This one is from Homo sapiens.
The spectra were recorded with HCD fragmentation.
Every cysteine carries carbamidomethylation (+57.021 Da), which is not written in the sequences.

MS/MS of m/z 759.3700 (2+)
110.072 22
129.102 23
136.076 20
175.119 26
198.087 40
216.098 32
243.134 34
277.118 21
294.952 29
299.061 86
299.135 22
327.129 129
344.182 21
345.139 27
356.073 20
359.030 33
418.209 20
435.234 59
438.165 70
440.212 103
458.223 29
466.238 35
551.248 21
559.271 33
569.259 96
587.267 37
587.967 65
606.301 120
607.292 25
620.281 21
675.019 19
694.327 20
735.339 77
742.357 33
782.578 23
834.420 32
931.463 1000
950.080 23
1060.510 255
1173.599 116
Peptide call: GGTELEPVEGNPYR (prob. 0.90)
Mods: none
Theoretical neutral mass: 1516.7158 Da
Precursor mass error: +6.4 ppm
Explained intensity: 80%
Source protein: Nuclear pore complex protein Nup107 (NUP107, P57740)
Protein positions: 391-404
Neutral mass: 1516.725 Da
Order taken from the database: G1-T3, G10-N11, P12-Y13
Ions assigned: 136.076 [immonium Y]; 175.119 [y1]; 198.087 [b3-H2O]; 216.098 [b3]; 243.134 [internal-EL]; 327.129 [b4-H2O]; 344.182 [internal-TEL]; 345.139 [b4]; 418.209 [y3-NH3]; 435.234 [y3]; 440.212 [b5-H2O]; 458.223 [b5]; 466.238 [y8²⁺]; 559.271 [a6]; 569.259 [b6-H2O]; 587.267 [b6]; 606.301 [y5]; 735.339 [y6]; 834.420 [y7]; 931.463 [y8]; 1060.510 [y9]; 1173.599 [y10]